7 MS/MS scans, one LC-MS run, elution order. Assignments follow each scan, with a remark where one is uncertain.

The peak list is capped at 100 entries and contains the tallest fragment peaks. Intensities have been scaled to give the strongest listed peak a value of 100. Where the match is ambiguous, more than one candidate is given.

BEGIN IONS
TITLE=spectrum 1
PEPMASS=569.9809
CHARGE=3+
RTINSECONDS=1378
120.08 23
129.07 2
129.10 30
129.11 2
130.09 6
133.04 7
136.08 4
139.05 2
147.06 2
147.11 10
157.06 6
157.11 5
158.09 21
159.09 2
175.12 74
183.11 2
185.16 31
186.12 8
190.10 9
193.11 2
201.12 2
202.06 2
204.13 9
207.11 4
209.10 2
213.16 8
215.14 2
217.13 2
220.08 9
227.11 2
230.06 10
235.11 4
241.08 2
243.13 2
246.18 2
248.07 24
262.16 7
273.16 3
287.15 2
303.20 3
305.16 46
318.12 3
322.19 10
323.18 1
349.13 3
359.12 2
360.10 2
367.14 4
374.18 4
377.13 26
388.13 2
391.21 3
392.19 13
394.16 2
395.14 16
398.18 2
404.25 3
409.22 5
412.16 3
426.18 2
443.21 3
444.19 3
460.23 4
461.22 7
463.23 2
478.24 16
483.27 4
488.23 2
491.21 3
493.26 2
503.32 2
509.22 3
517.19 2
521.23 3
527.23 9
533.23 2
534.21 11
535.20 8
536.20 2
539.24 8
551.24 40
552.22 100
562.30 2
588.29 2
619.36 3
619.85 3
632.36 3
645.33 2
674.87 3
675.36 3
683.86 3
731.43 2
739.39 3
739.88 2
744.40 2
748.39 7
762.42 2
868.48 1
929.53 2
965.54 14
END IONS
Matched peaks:
147.11: y1
204.13: y2
303.20: y3
404.25: y4
503.32: y5
632.36: y6
731.43: y7
868.48: y8
965.54: y9
483.27: y9^2
619.36: y12^2
683.86: y13^2
748.39: y14^2
213.16: b2
129.10: y1-H2O
130.09: y1-NH3
186.12: y2-H2O
674.87: y13-H2O^2
675.36: y13-NH3^2
739.39: y14-H2O^2
739.88: y14-NH3^2
744.40: b14-NH3^2
185.16: a2
Rank 1: VIEQ[+0.9840]SGKPHVEVTVGK
Match confidence: 0.90
Modified residues: deamidation on Q4; Residues whose order the peaks leave open: V1-I2, S5-K7

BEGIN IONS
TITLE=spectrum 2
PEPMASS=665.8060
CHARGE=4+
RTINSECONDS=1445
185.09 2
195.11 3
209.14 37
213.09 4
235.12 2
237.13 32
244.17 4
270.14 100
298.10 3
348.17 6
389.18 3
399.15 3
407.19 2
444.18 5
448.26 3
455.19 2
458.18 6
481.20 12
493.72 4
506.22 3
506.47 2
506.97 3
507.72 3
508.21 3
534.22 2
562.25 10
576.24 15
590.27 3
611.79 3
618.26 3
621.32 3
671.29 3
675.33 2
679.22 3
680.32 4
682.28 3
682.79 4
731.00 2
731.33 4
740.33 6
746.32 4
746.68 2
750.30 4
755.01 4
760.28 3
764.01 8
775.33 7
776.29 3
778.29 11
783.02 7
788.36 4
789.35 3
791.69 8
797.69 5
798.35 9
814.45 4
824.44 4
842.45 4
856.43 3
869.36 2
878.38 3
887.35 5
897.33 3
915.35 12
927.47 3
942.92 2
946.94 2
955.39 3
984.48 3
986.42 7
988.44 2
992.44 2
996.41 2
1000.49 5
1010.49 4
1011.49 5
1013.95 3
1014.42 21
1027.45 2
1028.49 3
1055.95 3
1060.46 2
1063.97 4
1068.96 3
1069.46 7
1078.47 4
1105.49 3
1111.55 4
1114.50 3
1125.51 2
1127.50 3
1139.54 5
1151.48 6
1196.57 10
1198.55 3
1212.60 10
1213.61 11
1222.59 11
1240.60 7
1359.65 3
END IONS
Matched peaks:
270.14: y3
237.13: b2
481.20: b4
618.26: b5
778.29: b6
915.35: b7
458.18: b7^2
1014.42: b8
507.72: b8^2
1151.48: b9
576.24: b9^2
682.28: b11^2
455.19: b11^3
1060.46: b18^2
740.33: b19^3
764.01: b20^3
797.69: b21^3
348.17: b3-H2O
760.28: b6-H2O
897.33: b7-H2O
996.41: b8-H2O
209.14: a2
590.27: a5
750.30: a6
887.35: a7
185.09: int(PD-CO)
195.11: int(PP)
213.09: int(PD)
235.12: int(HP)
298.10: int(HC[+57.0215])
399.15: int(PDAD)
534.22: int(HC[+57.0215]HV)
508.21: b8^2 M+1
Rank 1: HVEDHC[+57.0215]HVHPDADGYRPPVATPPG
Match confidence: 0.99
Modified residues: carbamidomethylation on C6; Residues whose order the peaks leave open: H1-V2, E3-D4, P10-D11, A12-P18, P22-G24

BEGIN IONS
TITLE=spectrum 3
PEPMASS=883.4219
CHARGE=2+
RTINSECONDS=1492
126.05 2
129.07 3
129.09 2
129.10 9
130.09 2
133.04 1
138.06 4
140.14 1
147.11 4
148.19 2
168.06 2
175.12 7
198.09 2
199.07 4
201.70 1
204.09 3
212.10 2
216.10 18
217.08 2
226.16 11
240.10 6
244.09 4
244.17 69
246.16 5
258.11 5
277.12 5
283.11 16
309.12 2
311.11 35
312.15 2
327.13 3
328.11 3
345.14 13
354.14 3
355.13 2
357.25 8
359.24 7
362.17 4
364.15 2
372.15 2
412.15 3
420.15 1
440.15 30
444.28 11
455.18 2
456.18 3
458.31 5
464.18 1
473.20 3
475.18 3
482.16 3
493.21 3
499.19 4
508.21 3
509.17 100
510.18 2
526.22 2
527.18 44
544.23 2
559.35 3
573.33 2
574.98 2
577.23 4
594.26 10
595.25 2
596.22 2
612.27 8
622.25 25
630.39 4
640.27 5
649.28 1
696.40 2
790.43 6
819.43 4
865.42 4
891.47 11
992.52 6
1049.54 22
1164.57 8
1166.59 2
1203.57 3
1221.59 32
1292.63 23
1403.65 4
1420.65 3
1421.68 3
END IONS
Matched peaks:
175.12: y1
246.16: y2
359.24: y3
458.31: y4
559.35: y5
630.39: y6
790.43: y7
891.47: y8
992.52: y9
1049.54: y10
1164.57: y11
1221.59: y12
1292.63: y13
216.10: b2
345.14: b3
473.20: b4
544.23: b5
1203.57: y12-H2O
1403.65: y14-NH3
198.09: b2-H2O
199.07: b2-NH3
327.13: b3-H2O
328.11: b3-NH3
455.18: b4-H2O
456.18: b4-NH3
244.09: int(AGD)
354.14: int(NEQ-H2O)
372.15: int(NEQ)
133.04: imm C(cam)
Rank 1: TNEQAGDGTTC[+57.0215]ATVLAR at M+1
Match confidence: 0.99
Modified residues: carbamidomethylation on C11; Residues whose order the peaks leave open: T1-N2

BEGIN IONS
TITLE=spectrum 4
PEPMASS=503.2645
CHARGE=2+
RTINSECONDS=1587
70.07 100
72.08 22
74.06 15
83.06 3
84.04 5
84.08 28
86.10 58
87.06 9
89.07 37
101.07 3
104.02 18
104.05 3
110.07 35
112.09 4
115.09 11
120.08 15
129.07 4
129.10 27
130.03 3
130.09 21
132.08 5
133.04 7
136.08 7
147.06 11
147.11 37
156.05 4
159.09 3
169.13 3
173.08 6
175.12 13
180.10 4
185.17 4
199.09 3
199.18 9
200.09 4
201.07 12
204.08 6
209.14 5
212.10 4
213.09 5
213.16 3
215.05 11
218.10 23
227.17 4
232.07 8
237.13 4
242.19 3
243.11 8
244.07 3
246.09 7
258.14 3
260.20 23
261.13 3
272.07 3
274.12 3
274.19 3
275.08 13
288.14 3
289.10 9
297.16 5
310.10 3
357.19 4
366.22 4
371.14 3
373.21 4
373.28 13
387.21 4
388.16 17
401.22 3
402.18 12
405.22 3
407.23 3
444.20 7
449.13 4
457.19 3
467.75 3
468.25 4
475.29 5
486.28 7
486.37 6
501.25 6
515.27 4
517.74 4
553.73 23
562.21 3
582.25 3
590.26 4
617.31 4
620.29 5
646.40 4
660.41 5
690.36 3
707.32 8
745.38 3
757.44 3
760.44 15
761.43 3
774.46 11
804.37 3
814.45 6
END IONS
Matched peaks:
147.11: y1
260.20: y2
373.28: y3
486.37: y4
660.41: y5
774.46: y6
467.75: y7^2
232.07: b2
129.10: y1-H2O
130.09: y1-NH3
242.19: y2-H2O
757.44: y6-NH3
204.08: a2
401.22: int(C[+71.0371]LL)
402.18: int(NC[+71.0371]L)
449.13: int(C[+57.0215]NC[+71.0371])
515.27: int(NC[+71.0371]LL)
562.21: int(C[+57.0215]NC[+71.0371]L)
84.08: imm K-NH3
86.10: imm L/I
87.06: imm N
133.04: imm C(cam)
Rank 1: AC[+57.0215]NC[+71.0371]LLLK
Match confidence: 0.75

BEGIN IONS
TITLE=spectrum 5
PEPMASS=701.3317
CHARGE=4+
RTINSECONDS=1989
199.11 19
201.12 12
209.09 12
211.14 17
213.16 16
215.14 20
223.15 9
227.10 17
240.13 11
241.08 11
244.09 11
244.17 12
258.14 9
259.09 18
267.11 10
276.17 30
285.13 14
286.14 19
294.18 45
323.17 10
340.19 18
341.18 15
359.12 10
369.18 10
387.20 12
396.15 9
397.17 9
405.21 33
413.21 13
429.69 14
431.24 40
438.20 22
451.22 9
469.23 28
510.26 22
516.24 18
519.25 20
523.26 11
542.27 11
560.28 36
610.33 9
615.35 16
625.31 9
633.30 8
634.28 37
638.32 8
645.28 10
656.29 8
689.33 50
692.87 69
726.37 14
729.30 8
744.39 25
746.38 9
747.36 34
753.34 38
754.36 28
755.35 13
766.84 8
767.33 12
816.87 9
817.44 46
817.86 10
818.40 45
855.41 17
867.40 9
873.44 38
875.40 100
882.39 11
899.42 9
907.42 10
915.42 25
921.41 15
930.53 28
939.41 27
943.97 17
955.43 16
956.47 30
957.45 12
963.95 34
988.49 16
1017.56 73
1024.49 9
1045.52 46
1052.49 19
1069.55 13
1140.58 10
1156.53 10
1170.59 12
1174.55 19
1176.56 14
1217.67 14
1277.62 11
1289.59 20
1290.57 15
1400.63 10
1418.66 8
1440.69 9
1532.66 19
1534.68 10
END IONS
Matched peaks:
294.18: y2
431.24: y3
560.28: y4
689.33: y5
875.40: y6
438.20: y6^2
988.49: y7
1045.52: y8
523.26: y8^2
1174.55: y9
1289.59: y10
1532.66: y12
766.84: y12^2
915.42: y15^2
963.95: y16^2
276.17: b2
405.21: b3
615.35: b5
744.39: b6
873.44: b7
542.27: y4-H2O
429.69: y6-NH3^2
1156.53: y9-H2O
1400.63: y11-NH3
955.43: y16-NH3^2
387.20: b3-H2O
855.41: b7-H2O
747.36: b13-NH3^2
199.11: int(PT)
201.12: int(TV)
209.09: int(EP-H2O)
211.14: int(PI)
227.10: int(EP)
240.13: int(KE-H2O)
241.08: int(EE-H2O)
244.09: int(DQ)
258.14: int(KE)
259.09: int(EE)
267.11: int(EH)
285.13: int(HF)
340.19: int(EPI)
359.12: int(DQD)
396.15: int(EEH)
413.21: int(PTVD)
469.23: int(EPIE)
510.26: int(PPTVD)
638.32: int(PPTVDQ)
656.29: int(PTVDQD)
Rank 1: FKEPIEEPPTVDQDEGLWEEHFK at M+3
Match confidence: 0.98
Modified residues: none; Residues whose order the peaks leave open: F1-K2, P4-I5, P9-V11, D12-Q13, F22-K23

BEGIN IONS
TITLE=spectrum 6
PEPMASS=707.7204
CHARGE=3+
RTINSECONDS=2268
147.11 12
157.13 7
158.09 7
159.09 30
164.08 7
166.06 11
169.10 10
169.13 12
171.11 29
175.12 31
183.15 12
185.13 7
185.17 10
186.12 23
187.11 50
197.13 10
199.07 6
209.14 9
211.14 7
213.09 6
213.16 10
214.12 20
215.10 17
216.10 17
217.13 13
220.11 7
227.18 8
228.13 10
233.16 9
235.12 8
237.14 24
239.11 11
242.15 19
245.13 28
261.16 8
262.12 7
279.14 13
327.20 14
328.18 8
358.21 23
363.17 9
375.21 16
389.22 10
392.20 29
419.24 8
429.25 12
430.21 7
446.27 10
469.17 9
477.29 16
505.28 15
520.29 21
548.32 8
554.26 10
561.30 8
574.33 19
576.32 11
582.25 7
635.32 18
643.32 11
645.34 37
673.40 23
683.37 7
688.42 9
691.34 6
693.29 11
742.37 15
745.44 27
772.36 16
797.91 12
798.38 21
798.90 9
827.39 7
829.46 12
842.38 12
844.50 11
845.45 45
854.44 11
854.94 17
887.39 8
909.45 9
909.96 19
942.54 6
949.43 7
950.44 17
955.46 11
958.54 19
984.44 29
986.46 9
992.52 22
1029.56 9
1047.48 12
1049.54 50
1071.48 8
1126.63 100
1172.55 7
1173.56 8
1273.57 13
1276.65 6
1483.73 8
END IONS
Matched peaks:
175.12: y1
446.27: y4
574.33: y5
673.40: y6
845.45: y8
992.52: y9
1049.54: y10
1276.65: y12
237.14: b2
688.42: b7
745.44: b8
844.50: b9
958.54: b10
158.09: y1-NH3
245.13: y2-NH3
358.21: y3-NH3
429.25: y4-NH3
209.14: a2
228.13: int(GLG)
242.15: int(LAG)
262.12: int(GFG)
327.20: int(VNL)
375.21: int(LGFG)
Rank 1: VHPLAGLGVNLGFGDVQALSR at M+1
Match confidence: 0.75
Alternative assignments: VHPLAGLGVN[+0.9840]LGFGDVQALSR (confidence 0.15)

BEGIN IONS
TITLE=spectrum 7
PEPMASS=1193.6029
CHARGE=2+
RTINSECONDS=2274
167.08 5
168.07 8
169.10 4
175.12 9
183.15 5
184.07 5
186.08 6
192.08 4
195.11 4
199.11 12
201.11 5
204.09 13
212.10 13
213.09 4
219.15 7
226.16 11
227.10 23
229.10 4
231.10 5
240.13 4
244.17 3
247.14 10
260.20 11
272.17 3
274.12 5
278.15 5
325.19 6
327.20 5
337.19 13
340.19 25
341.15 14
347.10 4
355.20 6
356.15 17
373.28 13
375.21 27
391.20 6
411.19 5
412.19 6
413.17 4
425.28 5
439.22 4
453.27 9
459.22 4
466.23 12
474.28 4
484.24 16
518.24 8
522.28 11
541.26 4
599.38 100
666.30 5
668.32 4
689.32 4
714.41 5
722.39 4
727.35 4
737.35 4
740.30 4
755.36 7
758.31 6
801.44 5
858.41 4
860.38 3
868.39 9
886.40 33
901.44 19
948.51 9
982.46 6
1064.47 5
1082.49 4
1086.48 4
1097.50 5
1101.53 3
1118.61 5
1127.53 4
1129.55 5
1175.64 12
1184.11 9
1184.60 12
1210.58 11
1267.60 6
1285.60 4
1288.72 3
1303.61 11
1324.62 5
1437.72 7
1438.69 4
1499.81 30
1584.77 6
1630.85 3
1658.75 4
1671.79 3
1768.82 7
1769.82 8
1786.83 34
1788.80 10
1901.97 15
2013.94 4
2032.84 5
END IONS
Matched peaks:
260.20: y2
373.28: y3
599.38: y5
714.41: y6
801.44: y7
948.51: y8
1118.61: y10
1175.64: y11
1288.72: y12
1499.81: y14
1630.85: y15
1901.97: y18
226.16: b2
355.20: b3
484.24: b4
668.32: b6
755.36: b7
886.40: b8
1097.50: b10
1210.58: b11
1267.60: b12
1324.62: b13
1584.77: b15
1671.79: b16
1786.83: b17
337.19: b3-H2O
466.23: b4-H2O
737.35: b7-H2O
868.39: b8-H2O
1768.82: b17-H2O
1769.82: b17-NH3
327.20: a3
1184.60: parent-NH3^2
199.11: int(PE-CO)
201.11: int(MP-CO)
212.10: int(PN)
213.09: int(DP)
227.10: int(PE)
229.10: int(MP)
325.19: int(PNL)
340.19: int(PEL)
356.15: int(PEE)
453.27: int(PELL)
Rank 1: KPEEPSSMPNLGGLFSDPELLK at M+1
Match confidence: 0.99
Modified residues: none; Residues whose order the peaks leave open: K1-P2, P5-S6, P9-N10, P18-E19, L21-K22

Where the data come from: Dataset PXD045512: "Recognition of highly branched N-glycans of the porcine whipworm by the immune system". Sampled organism(s): Trichuris suis. Enzymatic digestion was performed using trypsin. Tandem mass spectra were obtained on Q Exactive.